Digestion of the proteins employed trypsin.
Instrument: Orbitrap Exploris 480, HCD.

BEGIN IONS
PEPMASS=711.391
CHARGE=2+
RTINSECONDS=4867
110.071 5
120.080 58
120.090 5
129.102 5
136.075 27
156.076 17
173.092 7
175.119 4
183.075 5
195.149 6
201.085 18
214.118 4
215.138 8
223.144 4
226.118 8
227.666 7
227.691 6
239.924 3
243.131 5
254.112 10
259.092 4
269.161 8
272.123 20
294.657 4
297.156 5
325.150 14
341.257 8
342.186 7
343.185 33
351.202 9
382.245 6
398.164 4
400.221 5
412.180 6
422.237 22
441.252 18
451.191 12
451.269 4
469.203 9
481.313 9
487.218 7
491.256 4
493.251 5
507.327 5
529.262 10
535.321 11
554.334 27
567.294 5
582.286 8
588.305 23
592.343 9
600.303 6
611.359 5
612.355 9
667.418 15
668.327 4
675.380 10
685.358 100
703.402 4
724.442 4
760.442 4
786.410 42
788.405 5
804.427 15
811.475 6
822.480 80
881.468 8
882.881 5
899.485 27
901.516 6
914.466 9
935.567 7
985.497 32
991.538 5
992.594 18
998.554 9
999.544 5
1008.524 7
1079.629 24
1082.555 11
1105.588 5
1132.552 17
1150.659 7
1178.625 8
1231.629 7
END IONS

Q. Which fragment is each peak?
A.
m/z 156.076: y1
m/z 269.161: y2
m/z 382.245: y3
m/z 481.313: y4
m/z 612.355: y5
m/z 822.480: y7
m/z 935.567: y8
m/z 992.594: y9
m/z 1079.629: y10
m/z 1150.659: y11
m/z 611.359: y12++
m/z 201.085: b2
m/z 272.123: b3
m/z 487.218: b6
m/z 600.303: b7
m/z 183.075: b2-H2O
m/z 254.112: b3-H2O
m/z 325.150: b4-H2O
m/z 412.180: b5-H2O
m/z 469.203: b6-H2O
m/z 582.286: b7-H2O
m/z 173.092: a2
m/z 214.118: AAA internal
m/z 342.186: PLM internal
m/z 441.252: PLMV internal
m/z 554.334: PLMVI internal
m/z 667.418: PLMVII internal
m/z 110.071: immonium H

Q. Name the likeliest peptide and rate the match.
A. EAAASGLPLMVIIH
Match confidence: 0.99